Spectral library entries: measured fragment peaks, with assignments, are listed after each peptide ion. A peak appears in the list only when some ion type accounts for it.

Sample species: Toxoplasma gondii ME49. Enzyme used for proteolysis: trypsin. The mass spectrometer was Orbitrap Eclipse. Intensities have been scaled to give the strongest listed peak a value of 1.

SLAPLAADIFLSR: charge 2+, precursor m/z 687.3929
m/z = 120.080 h = 0.18 ion = imm(F)
m/z = 169.096 h = 0.08 ion = int(AP)
m/z = 173.129 h = 0.29 ion = a2
m/z = 175.119 h = 0.08 ion = y1
m/z = 183.149 h = 0.35 ion = int(PL-CO)
m/z = 201.123 h = 0.38 ion = b2
m/z = 211.144 h = 0.24 ion = int(PL)
m/z = 282.181 h = 0.13 ion = int(LAP)
m/z = 353.218 h = 0.07 ion = int(APLA)
m/z = 522.306 h = 0.11 ion = y4
m/z = 551.818 h = 0.50 ion = y10++
m/z = 587.333 h = 0.08 ion = y11++
m/z = 635.388 h = 0.22 ion = y5
m/z = 750.414 h = 0.26 ion = y6
m/z = 821.453 h = 0.47 ion = y7
m/z = 892.491 h = 1.00 ion = y8
m/z = 1005.572 h = 0.40 ion = y9
m/z = 1102.628 h = 0.78 ion = y10
m/z = 1173.671 h = 0.15 ion = y11
Reliability: 0.99

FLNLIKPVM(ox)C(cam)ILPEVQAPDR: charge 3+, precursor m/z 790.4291
m/z = 120.080 h = 0.10 ion = imm(F)
m/z = 133.043 h = 0.02 ion = imm(C(cam))
m/z = 175.119 h = 0.06 ion = y1
m/z = 199.108 h = 0.02 ion = int(PE-CO)
m/z = 227.102 h = 0.04 ion = int(PE)
m/z = 228.134 h = 0.03 ion = int(LN)
m/z = 233.165 h = 0.15 ion = a2
m/z = 261.159 h = 0.09 ion = b2
m/z = 326.172 h = 0.02 ion = int(PEV)
m/z = 341.219 h = 0.05 ion = int(LNL)
m/z = 344.162 h = 0.03 ion = int(PVM(ox))
m/z = 375.203 h = 0.13 ion = b3
m/z = 387.199 h = 0.04 ion = y3
m/z = 456.233 h = 0.14 ion = y8++
m/z = 458.237 h = 0.05 ion = y4
m/z = 460.292 h = 0.05 ion = a4
m/z = 472.262 h = 0.02 ion = int(KPVM(ox))
m/z = 488.287 h = 0.10 ion = b4
m/z = 512.775 h = 0.04 ion = y9++
m/z = 584.346 h = 0.01 ion = b5-NH3
m/z = 586.295 h = 0.06 ion = y5
m/z = 601.372 h = 0.05 ion = b5
m/z = 616.835 h = 0.03 ion = b10++
m/z = 685.363 h = 0.10 ion = y6
m/z = 730.360 h = 0.04 ion = int(PVM(ox)C(cam)IL)
m/z = 814.403 h = 0.06 ion = y7
m/z = 820.910 h = 0.03 ion = y14++
m/z = 884.959 h = 0.03 ion = y15++
m/z = 911.459 h = 1.00 ion = y8
m/z = 941.498 h = 0.03 ion = y16++
m/z = 998.036 h = 0.02 ion = y17++
m/z = 1024.542 h = 0.23 ion = y9
m/z = 1055.068 h = 0.05 ion = y18++
m/z = 1072.621 h = 0.05 ion = b9
m/z = 1137.634 h = 0.03 ion = y10
m/z = 1232.650 h = 0.06 ion = b10
m/z = 1297.668 h = 0.03 ion = y11
m/z = 1345.733 h = 0.05 ion = b11
m/z = 1458.814 h = 0.06 ion = b12
m/z = 1576.810 h = 0.03 ion = y14-CH4SO
Reliability: 0.99

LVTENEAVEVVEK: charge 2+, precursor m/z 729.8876
m/z = 129.102 h = 0.16 ion = y1-H2O
m/z = 147.113 h = 0.13 ion = y1
m/z = 185.164 h = 1.00 ion = a2
m/z = 213.159 h = 0.54 ion = b2
m/z = 375.228 h = 0.18 ion = y3
m/z = 474.294 h = 0.18 ion = y4
m/z = 603.337 h = 0.34 ion = y5
m/z = 702.405 h = 0.19 ion = y6
m/z = 773.449 h = 0.23 ion = y7
m/z = 1016.524 h = 0.42 ion = y9
m/z = 1145.564 h = 0.25 ion = y10
m/z = 1246.608 h = 0.49 ion = y11
Reliability: 0.99